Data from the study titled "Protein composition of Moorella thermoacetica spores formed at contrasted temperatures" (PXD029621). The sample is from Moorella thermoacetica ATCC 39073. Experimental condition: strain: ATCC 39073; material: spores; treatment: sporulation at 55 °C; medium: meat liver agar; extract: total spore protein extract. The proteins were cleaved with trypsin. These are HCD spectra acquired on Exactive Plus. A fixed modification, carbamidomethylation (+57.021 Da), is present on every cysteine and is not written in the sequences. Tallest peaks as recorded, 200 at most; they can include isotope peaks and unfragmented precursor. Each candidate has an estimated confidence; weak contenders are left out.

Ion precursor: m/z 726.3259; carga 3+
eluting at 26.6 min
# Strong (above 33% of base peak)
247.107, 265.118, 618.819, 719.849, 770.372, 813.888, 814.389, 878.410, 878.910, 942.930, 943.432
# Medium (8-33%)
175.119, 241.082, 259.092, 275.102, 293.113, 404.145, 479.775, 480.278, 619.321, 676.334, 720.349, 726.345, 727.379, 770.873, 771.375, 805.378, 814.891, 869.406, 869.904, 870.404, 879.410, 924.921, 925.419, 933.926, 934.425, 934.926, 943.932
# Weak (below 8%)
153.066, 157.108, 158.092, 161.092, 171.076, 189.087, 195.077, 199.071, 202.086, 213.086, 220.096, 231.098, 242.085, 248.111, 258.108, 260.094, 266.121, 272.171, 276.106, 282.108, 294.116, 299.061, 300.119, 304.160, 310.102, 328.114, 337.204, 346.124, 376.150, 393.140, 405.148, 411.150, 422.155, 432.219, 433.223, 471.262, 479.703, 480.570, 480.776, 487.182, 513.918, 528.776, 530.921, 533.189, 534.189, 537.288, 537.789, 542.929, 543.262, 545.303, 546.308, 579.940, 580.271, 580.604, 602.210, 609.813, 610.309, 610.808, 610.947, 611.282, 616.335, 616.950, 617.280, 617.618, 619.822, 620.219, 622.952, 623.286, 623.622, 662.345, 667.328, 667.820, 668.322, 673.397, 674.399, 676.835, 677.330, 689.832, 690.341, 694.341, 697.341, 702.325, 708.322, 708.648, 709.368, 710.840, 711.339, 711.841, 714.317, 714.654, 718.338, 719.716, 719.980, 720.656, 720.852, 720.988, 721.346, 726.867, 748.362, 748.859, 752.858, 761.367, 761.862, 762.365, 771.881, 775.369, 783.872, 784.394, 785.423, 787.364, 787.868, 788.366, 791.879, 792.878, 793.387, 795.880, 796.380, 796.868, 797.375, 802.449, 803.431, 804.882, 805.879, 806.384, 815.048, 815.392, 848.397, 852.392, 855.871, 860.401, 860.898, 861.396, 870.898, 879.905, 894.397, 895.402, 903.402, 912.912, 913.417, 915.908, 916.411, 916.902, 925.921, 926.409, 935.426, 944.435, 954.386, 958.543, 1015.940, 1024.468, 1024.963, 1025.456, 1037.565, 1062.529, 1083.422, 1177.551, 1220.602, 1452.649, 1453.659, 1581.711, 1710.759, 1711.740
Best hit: EYEESTSDYDREKLQER
Confidence: confident
Elemental formula: C90H137N25O38
Monoisotopic mass: 2175.9556 Da
Error: +0.1 ppm
Backbone bonds with an ion: 15 of 16
Order not shown by the fragments: R11-E12
Fragment annotation: 813.888 y13(2+), 814.389 y13(2+) 13C, 265.118 a2, 878.410 y14(2+), 942.930 y15(2+), 943.432 y15(2+) 13C, 878.910 y14(2+) 13C, 770.372 y12(2+), 618.819 y9(2+), 719.849 y11(2+), 770.873 y12(2+) 13C, 275.102 b2-18, 814.891 y13(2+) 13C2, 479.775 y7(2+), 720.349 y11(2+) 13C, 869.406 y14-18(2+), 943.932 y15(2+) 13C2, 934.425 y15-18(2+) 13C, 879.410 y14(2+) 13C2, 619.321 y9(2+) 13C, 869.904 y14-18(2+) 13C, 933.926 y15-18(2+), 175.119 y1, 404.145 b3-18, 293.113 b2, 241.082 int. EE-18, 259.092 int. EE, 676.334 y10(2+), 805.378 y13-17(2+), 480.278 y7(2+) 13C, 870.404 y14-18(2+) 13C2, 771.375 y12(2+) 13C2, 934.926 y15-18(2+) 13C2, 804.882 y13-18(2+), 266.121 a2 13C, 720.852 y11(2+) 13C2, 676.835 y10(2+) 13C, 545.303 y4, 944.435 y15(2+) 13C3, 673.397 y5, 805.879 y13-17(2+) 13C, 815.392 y13(2+) 13C3, 422.155 b3, 1024.468 y16(2+), 328.114 int. EES-18, 761.862 y12-17(2+), 720.656 parent-17(3+), 619.822 y9(2+) 13C2, 1024.963 y16(2+) 13C, 610.309 y9-17(2+), 761.367 y12-18(2+), 432.219 y3, 537.288 y8(2+), 276.106 b2-18 13C, 711.339 y11-17(2+), 533.189 b4-18, 171.076 int. ST-18, 231.098 int. EE-28, 935.426 y15-18(2+) 13C3, 762.365 y12-17(2+) 13C, 471.262 y7-17(2+), 1025.456 y16(2+) 13C2, 879.905 y14(2+) 13C3, 405.148 b3-18 13C, 870.898 y14-18(2+) 13C3, 667.820 y10-17(2+), 711.841 y11-17(2+) 13C, 609.813 y9-18(2+), 958.543 y7, 189.087 int. ST, 806.384 y13-17(2+) 13C2, 161.092 int. ST-28, 610.808 y9-17(2+) 13C, 346.124 int. EES, 480.776 y7(2+) 13C2, 294.116 b2 13C, 620.219 b5-18, 710.840 y11-18(2+), 304.160 y2, 260.094 int. EE 13C, 674.399 y5 13C, 720.988 parent-17(3+) 13C, 546.308 y4 13C, 242.085 int. EE-18 13C, 771.881 y12(2+) 13C3, 667.328 y10-18(2+), 534.189 b4-18 13C, 537.789 y8(2+) 13C, 528.776 y8-17(2+), 158.092 y1-17, 157.108 y1-18, 668.322 y10-17(2+) 13C, 1015.940 y16-17(2+), 258.108 int. QE, 433.223 y3 13C, 337.204 y5(2+)